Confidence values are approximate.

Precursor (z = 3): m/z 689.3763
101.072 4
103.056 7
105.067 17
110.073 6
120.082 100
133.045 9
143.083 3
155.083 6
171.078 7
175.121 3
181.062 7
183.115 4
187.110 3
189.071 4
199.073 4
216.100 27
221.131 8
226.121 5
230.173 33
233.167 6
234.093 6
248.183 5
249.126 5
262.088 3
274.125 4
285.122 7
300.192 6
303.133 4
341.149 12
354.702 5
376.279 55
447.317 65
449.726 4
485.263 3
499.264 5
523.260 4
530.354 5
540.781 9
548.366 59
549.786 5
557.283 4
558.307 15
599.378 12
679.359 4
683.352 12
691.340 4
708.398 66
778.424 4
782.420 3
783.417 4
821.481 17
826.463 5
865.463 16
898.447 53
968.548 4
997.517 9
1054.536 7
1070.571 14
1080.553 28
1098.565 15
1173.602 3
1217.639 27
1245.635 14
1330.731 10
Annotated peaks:
376.279: y1+ +K(tmt)
447.317: y2+ +A
548.366: y3+ +T
708.398: y4+ +C(cam)
354.702: y4++
821.481: y5+ +I
968.548: y6+ +F
216.100: b2+ +SQ
303.133: b3+ +S
558.307: b5+ +VR
783.417: b8+ +PGA
898.447: b9+ +D
449.726: b9++
997.517: b10+ +V
499.264: b10++
1098.565: b11+ +T
549.786: b11++
1245.635: b12+ +F
530.354: y3-H2O+
199.073: b2-NH3+
285.122: b3-H2O+
1080.553: b11-H2O+
540.781: b11-H2O++
1070.571: a11+
1217.639: a12+
155.083: internal PG
187.110: internal SV
221.131: internal TF-CO
226.121: internal PGA
234.093: internal C(cam)T-CO
249.126: internal TF
262.088: internal C(cam)T
274.125: internal IC(cam)
341.149: internal PGAD
101.072: Q immonium
120.082: F immonium
133.045: C(cam) immonium
230.173: cleaved tag
Sequence: SQSVRPGADVTFIC(cam)TAK(tmt)
P(correct): 99%
Mods: carbamidomethylation on C14 and a TMT 6/10/11-plex tag on K17
Molecular formula: C86[13C]4H149N24[15N]O28S
Monoisotopic mass: 2065.0829 Da
Mass error: +11.7 ppm
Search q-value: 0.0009
Protein match: Basement membrane-specific heparan sulfate proteoglycan core protein (Hspg2, Q05793)
Residues the ladder does not order: S1-Q2, V4-R5, P6-A8

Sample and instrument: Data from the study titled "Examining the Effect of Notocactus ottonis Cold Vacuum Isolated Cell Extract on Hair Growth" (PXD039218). Recorded for this sample: organism: Mus musculus; material: skin; treatment: vehicle (propylene glycol, ethanol, water); time: 1 week; fraction: 4. Enzymatic digestion was performed using trypsin. The fragmentation method was HCD, and the measurements were made on Q Exactive.